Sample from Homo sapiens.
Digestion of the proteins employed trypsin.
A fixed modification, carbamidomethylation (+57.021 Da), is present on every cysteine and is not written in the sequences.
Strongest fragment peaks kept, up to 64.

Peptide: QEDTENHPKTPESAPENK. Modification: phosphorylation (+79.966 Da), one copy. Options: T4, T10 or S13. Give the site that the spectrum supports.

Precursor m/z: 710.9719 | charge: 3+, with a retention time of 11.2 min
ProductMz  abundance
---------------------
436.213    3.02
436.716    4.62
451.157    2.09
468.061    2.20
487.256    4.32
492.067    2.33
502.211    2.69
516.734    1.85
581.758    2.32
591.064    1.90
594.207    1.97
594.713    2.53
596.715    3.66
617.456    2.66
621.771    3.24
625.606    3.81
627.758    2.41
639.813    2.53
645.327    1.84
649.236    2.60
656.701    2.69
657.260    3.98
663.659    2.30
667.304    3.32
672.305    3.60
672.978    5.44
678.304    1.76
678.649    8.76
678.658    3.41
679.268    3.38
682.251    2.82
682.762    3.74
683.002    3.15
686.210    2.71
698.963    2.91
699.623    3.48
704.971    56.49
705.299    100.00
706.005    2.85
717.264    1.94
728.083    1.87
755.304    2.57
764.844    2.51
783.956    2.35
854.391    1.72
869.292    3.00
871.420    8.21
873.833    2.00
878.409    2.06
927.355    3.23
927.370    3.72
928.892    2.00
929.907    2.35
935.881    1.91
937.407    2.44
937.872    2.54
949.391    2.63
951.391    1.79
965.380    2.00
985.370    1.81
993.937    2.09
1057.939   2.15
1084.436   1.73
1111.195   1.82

With the modification on T10 there is a fit to y8^2+ at 436.213, b11^2+ at 679.268 and y8 at 871.420; with it on S13 there is not. With the modification on T10 there is a fit to b6 at 717.264, y13^2+ at 764.844 and b8 at 951.391; with it on T4 there is not. Site = T10; peptide = QEDTENHPKT[+79.9663]PESAPENK.

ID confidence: strong
Fragment matches: 487.256 is y4; 645.327 is y6; 871.420 is y8; 436.213 is y8^2+; 764.844 is y13^2+; 937.407 is y16^2+; 717.264 is b6; 951.391 is b8; 679.268 is b11^2+; 935.881 is b16^2+; 854.391 is y8-NH3; 928.892 is y16-NH3^2+; 581.758 is b10-H3PO4^2+; 927.370 is b16-NH3^2+; 678.304 is precursor-H3PO4^3+; 704.971 is precursor-H2O^3+; 705.299 is precursor-NH3^3+